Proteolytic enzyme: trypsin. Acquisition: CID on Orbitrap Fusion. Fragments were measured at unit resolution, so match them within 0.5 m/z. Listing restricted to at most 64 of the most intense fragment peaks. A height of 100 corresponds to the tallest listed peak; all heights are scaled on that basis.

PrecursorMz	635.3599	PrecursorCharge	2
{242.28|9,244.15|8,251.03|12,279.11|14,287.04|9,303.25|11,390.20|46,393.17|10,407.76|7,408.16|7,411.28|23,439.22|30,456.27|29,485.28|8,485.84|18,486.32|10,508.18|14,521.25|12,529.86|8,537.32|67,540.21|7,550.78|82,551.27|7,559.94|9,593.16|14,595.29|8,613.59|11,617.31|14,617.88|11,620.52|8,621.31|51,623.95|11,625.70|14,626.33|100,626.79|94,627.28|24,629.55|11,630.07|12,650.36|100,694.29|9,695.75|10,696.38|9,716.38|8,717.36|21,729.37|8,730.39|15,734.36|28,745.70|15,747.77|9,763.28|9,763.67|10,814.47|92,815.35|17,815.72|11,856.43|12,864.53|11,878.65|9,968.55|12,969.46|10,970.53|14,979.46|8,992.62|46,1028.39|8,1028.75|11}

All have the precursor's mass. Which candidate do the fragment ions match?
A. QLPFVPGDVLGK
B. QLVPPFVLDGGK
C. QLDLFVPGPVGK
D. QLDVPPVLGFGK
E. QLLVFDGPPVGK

D, QLDVPPVLGFGK.

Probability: 98%
What each peak is:
626.33: p-H2O^2+
650.36: b6
814.47: y8
390.20: y4-H2O
439.22: b4-NH3
456.27: b4
717.36: y7
815.35: y8 13C
521.25: y5
1028.75: y10
242.28: b2
620.52: y6
408.16: y4
407.76: y8^2+